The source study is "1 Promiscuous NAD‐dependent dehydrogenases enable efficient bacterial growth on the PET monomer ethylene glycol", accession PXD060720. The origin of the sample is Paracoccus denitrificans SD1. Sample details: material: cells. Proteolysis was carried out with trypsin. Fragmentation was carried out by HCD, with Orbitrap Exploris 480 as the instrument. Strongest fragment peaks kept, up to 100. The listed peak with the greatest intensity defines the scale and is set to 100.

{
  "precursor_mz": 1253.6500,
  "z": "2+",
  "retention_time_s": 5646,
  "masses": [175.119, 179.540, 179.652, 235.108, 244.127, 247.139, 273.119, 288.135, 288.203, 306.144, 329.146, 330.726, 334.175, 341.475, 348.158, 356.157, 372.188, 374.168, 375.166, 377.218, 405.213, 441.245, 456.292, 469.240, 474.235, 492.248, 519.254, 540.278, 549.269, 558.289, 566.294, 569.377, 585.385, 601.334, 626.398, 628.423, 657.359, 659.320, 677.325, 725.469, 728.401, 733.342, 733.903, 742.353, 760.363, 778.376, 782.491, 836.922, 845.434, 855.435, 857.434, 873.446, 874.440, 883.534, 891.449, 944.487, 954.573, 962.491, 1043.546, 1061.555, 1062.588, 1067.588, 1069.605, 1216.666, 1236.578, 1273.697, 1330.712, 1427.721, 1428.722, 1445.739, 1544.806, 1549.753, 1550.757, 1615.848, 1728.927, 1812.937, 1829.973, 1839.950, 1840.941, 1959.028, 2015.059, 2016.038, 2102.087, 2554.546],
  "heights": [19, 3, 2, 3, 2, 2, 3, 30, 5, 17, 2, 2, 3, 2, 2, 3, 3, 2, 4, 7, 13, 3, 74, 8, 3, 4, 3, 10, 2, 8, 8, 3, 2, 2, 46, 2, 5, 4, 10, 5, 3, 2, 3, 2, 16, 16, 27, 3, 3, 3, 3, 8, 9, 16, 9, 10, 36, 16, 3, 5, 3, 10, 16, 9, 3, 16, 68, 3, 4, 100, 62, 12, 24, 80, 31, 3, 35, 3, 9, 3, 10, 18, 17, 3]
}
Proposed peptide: ASFVSGQTLAVDGGFDATGVGLPALR (99%)
Chemical formula: C111H176N30O36
Intensity explained: 83%
Bonds covered: 22 of 25
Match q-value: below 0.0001
Neutral mass: 2505.285 Da
Order not fixed by the main ion series: A1-F3, P23-A24
Ions assigned: 1445.739 -> y15; 1615.848 -> y17; 456.292 -> y4; 1330.712 -> y14; 1544.806 -> y16; 626.398 -> y6; 954.573 -> y10; 1829.973 -> y19; 1728.927 -> y18; 288.135 -> b3-H2O; 782.491 -> y8; 175.119 -> y1; 2102.087 -> y22; 306.144 -> b3; 1273.697 -> y13; 760.363 -> b8-H2O; 778.376 -> b8; 1069.605 -> y11; 883.534 -> y9; 962.491 -> b10; 405.213 -> b4; 944.487 -> b10-H2O; 2015.059 -> y21; 677.325 -> b7; 891.449 -> b9; 874.440 -> b9-NH3; 1216.666 -> y12; 873.446 -> b9-H2O; 377.218 -> a4; 288.203 -> y2; 1061.555 -> b11; 725.469 -> y7; 659.320 -> b7-H2O; 492.248 -> b5; 1428.722 -> y15-NH3; 372.188 -> VSGQ internal; 1043.546 -> b11-H2O; 1427.721 -> y15-H2O; 1812.937 -> y19-NH3; 474.235 -> b5-H2O; 334.175 -> SFV internal; 235.108 -> SF internal; 569.377 -> y5; 273.119 -> SGQ internal; 329.146 -> VDGG internal; 549.269 -> b6; 244.127 -> VSG internal; 374.168 -> SGQT internal